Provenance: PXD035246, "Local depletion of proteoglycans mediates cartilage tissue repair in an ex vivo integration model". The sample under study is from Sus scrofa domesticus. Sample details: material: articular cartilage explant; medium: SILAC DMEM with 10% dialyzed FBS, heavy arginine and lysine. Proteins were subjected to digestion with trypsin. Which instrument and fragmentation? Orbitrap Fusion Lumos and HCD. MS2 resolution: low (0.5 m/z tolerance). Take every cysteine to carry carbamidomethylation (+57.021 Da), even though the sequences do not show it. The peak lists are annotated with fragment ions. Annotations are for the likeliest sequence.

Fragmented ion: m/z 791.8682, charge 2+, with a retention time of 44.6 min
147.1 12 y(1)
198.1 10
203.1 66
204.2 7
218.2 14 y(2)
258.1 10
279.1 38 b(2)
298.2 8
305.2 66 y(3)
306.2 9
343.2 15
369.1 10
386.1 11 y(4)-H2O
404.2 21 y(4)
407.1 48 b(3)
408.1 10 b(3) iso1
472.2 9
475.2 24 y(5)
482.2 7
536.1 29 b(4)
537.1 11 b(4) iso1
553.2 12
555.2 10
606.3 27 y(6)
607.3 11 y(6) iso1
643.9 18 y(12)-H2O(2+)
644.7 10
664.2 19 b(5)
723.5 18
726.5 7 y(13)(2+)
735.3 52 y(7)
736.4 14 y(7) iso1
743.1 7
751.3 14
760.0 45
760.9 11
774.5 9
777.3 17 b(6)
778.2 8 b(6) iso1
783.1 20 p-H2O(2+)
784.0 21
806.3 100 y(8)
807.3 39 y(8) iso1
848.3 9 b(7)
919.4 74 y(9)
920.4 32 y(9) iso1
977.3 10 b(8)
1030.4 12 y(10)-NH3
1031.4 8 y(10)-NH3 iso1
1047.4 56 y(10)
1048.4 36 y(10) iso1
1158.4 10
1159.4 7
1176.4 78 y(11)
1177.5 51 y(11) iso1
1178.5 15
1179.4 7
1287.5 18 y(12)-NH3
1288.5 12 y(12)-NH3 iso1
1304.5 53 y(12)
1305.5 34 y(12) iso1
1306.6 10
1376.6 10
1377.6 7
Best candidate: MM(+15.99)QEQLAEMAVSAK
Chance of being right: 60%
Lower-ranked matches: M(+15.99)MQEQLAEMAVSAK [35%]
The site of the modification is ambiguous.
Species: Sus scrofa